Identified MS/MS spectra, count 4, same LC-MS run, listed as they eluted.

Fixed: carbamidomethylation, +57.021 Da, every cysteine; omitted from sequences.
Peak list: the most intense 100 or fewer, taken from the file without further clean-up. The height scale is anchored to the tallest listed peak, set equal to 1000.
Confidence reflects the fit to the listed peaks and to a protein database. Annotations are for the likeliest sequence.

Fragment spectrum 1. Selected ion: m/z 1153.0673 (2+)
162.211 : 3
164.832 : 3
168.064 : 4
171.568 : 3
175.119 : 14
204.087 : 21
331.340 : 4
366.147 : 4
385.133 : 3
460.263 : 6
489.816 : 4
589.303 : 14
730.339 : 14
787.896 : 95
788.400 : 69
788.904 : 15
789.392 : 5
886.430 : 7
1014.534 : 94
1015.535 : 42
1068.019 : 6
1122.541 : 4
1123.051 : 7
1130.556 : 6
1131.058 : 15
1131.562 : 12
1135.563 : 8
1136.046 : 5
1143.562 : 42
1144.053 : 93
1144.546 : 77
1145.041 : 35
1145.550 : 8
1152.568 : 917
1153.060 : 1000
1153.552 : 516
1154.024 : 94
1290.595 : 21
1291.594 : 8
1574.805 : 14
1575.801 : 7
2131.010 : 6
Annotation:
m/z 175.119: y1 +R
m/z 460.263: y3 +RE
m/z 589.303: y4 +E
m/z 886.430: y7 +APE
m/z 1014.534: y8 +K
m/z 1574.805: y13
m/z 787.896: y13^2
m/z 730.339: b8
m/z 1290.595: b13
m/z 1143.562: parent-18^2
m/z 1144.053: parent-17^2
m/z 1152.568: parent^2
m/z 788.400: y13^2 13C
m/z 788.904: y13^2 13C2
m/z 1015.535: y8 13C
m/z 1144.546: parent-17^2 13C
m/z 1145.041: parent-17^2 13C2
m/z 1145.550: parent-17^2 13C3
m/z 1153.060: parent^2 13C
m/z 1153.552: parent^2 13C2
m/z 1291.594: b13 13C
m/z 1575.801: y13 13C
First choice: VAGNTATDFANIDKAPEERER via the M+1 peak
Conf.: 90%

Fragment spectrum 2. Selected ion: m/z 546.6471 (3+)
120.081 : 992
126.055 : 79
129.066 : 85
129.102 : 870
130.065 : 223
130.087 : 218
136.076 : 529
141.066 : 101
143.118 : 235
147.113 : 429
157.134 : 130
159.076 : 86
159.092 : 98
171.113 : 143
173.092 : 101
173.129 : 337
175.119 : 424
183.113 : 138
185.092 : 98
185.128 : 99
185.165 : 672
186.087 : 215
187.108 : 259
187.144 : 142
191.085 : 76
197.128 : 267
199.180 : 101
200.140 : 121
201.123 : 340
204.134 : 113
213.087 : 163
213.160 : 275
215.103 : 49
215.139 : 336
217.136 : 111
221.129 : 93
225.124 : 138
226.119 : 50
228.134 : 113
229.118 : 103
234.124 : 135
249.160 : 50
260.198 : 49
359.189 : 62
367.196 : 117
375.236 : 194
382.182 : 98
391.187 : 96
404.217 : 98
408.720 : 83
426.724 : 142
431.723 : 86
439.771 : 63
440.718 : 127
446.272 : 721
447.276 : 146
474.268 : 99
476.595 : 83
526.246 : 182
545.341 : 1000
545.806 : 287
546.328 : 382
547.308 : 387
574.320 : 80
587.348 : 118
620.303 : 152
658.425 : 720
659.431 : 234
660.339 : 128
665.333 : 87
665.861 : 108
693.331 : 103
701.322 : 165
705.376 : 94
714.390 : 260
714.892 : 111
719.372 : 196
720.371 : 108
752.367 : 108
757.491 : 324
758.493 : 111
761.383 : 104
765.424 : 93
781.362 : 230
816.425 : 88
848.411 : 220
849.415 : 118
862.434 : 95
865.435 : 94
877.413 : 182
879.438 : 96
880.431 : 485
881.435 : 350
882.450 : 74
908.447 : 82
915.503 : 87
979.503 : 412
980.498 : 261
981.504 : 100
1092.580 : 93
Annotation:
m/z 175.119: y1 +R
m/z 375.236: y3 +TV
m/z 446.272: y4 +A
m/z 658.425: y6 +IV
m/z 757.491: y7 +V
m/z 526.246: b5
m/z 781.362: b8 +PSA
m/z 391.187: b8^2
m/z 880.431: b9 +V
m/z 440.718: b9^2
m/z 979.503: b10 +V
m/z 1092.580: b11 +I
m/z 382.182: b8-18^2
m/z 862.434: b9-18
m/z 915.503: b10-64
m/z 191.085: a2
m/z 447.276: y4 13C
m/z 659.431: y6 13C
m/z 758.493: y7 13C
m/z 881.435: b9 13C
m/z 980.498: b10 13C
m/z 981.504: b10 13C2
First choice: M[Oxidation]AGLHPSAVVIVATVR via the M+1 peak
Conf.: 90%
Runners-up: MAGLH[Oxidation]PSAVVIVATVR via the M+1 peak, 5%

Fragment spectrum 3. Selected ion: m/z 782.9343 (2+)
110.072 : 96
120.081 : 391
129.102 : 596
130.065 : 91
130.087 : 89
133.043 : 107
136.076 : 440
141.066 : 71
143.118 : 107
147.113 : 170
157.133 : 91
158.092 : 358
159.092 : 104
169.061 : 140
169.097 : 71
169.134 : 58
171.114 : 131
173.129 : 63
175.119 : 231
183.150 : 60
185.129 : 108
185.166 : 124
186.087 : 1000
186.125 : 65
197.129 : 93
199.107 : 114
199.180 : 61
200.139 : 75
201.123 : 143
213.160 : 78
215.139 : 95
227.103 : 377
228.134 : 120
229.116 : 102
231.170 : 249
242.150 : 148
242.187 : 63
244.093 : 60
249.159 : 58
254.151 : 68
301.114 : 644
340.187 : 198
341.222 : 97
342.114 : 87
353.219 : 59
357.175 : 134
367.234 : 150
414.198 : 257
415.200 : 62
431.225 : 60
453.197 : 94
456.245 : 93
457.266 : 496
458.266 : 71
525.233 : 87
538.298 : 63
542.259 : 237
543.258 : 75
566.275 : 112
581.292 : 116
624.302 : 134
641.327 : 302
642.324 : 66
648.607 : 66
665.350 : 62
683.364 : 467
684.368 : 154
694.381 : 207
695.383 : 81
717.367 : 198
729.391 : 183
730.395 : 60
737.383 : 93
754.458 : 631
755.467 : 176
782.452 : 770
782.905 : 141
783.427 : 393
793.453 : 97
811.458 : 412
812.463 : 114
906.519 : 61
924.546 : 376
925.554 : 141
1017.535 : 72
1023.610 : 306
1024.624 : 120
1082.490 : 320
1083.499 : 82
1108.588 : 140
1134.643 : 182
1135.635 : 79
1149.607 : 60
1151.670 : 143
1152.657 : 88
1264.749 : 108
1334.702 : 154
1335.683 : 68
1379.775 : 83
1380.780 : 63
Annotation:
m/z 231.170: y2 +LV
m/z 457.266: y4 +PE
m/z 683.364: y6 +PE
m/z 811.458: y7 +K
m/z 924.546: y8 +L
m/z 1023.610: y9 +V
m/z 1151.670: y10 +Q
m/z 1264.749: y11 +L
m/z 1379.775: y12 +D
m/z 186.087: b2 +NA
m/z 301.114: b3 +D
m/z 414.198: b4 +L
m/z 542.259: b5 +Q
m/z 641.327: b6 +V
m/z 1108.588: b10
m/z 1334.702: b12 +PE
m/z 213.160: y2-18
m/z 665.350: y6-18
m/z 793.453: y7-18
m/z 906.519: y8-18
m/z 1134.643: y10-17
m/z 169.061: b2-17
m/z 525.233: b5-17
m/z 624.302: b6-17
m/z 737.383: b7-17
m/z 158.092: a2
m/z 199.107: int(PE-28)
m/z 200.139: int(QV-28)
m/z 227.103: int(PE)
m/z 228.134: int(QV)
m/z 242.150: int(LQ)
m/z 242.187: int(LK)
m/z 340.187: int(PEL)
m/z 357.175: int(DLQ)
m/z 453.197: int(PEPE)
m/z 456.245: int(DLQV)
m/z 415.200: b4 13C
m/z 458.266: y4 13C
m/z 543.258: b5 13C
m/z 684.368: y6 13C
m/z 812.463: y7 13C
m/z 925.554: y8 13C
m/z 1380.780: y12 13C
First choice: NADLQVLKPEPELV
Conf.: 99%

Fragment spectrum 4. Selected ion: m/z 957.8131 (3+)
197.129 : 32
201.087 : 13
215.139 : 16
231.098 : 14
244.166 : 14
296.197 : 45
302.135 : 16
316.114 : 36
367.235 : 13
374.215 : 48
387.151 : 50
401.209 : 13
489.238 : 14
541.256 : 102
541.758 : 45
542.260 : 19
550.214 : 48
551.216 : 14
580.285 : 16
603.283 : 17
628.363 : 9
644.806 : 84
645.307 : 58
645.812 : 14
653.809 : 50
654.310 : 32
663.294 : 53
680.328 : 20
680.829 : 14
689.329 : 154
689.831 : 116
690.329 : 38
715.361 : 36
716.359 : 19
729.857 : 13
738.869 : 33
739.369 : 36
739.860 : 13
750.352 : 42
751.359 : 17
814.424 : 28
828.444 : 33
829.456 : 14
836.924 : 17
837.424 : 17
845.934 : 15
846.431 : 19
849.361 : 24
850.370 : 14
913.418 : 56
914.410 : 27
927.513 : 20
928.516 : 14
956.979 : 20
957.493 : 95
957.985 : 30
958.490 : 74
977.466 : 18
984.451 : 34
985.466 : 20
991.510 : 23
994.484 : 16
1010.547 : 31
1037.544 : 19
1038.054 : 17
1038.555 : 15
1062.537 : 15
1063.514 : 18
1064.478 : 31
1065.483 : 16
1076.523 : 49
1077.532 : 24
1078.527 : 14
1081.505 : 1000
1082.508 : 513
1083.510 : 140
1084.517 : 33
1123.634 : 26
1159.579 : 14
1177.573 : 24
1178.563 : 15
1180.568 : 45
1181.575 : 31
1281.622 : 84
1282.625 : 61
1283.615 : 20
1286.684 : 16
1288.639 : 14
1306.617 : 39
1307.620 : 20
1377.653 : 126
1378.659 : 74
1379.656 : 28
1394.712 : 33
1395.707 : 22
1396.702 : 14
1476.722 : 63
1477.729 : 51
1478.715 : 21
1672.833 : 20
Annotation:
m/z 374.215: y3 +AQR
m/z 489.238: y4 +D
m/z 603.283: y5 +N
m/z 750.352: y6 +F
m/z 913.418: y7 +Y
m/z 984.451: y8 +A
m/z 1081.505: y9 +P
m/z 541.256: y9^2
m/z 1180.568: y10 +V
m/z 1281.622: y11 +T
m/z 1394.712: y12 +I
m/z 316.114: b3 +DAE
m/z 387.151: b4 +A
m/z 550.214: b5 +Y
m/z 663.294: b6 +L
m/z 849.361: b8 +GE
m/z 977.466: b9 +K
m/z 1076.523: b10 +V
m/z 1177.573: b11 +T
m/z 1306.617: b12 +E
m/z 653.809: b12^2
m/z 1377.653: b13 +A
m/z 689.329: b13^2
m/z 1476.722: b14 +V
m/z 738.869: b14^2
m/z 845.934: b16^2 +IT
m/z 1064.478: y9-17
m/z 580.285: b11-18^2
m/z 644.806: b12-18^2
m/z 680.328: b13-18^2
m/z 729.857: b14-18^2
m/z 1672.833: b16-18
m/z 836.924: b16-18^2
m/z 197.129: int(VP)
m/z 201.087: int(AE)
m/z 215.139: int(IT)
m/z 231.098: int(TE)
m/z 302.135: int(TEA)
m/z 541.758: y9^2 13C
m/z 542.260: y9^2 13C2
m/z 551.216: b5 13C
m/z 645.307: b12-18^2 13C
m/z 645.812: b12-18^2 13C2
m/z 654.310: b12^2 13C
m/z 680.829: b13-18^2 13C
m/z 689.831: b13^2 13C
m/z 690.329: b13^2 13C2
m/z 739.369: b14^2 13C
m/z 751.359: y6 13C
m/z 837.424: b16-18^2 13C
m/z 846.431: b16^2 13C
m/z 850.370: b8 13C
m/z 1065.483: y9-17 13C
m/z 1077.532: b10 13C
m/z 1078.527: b10 13C2
m/z 1082.508: y9 13C
m/z 1083.510: y9 13C2
m/z 1084.517: y9 13C3
m/z 1181.575: y10 13C
m/z 1282.625: y11 13C
m/z 1307.620: b12 13C
m/z 1378.659: b13 13C
m/z 1379.656: b13 13C2
m/z 1395.707: y12 13C
m/z 1396.702: y12 13C2
m/z 1477.729: b14 13C
First choice: DAEAYLGEKVTEAVITVPAYFNDAQR via the M+1 peak
Conf.: 99%

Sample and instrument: Proteins were cut into peptides with trypsin.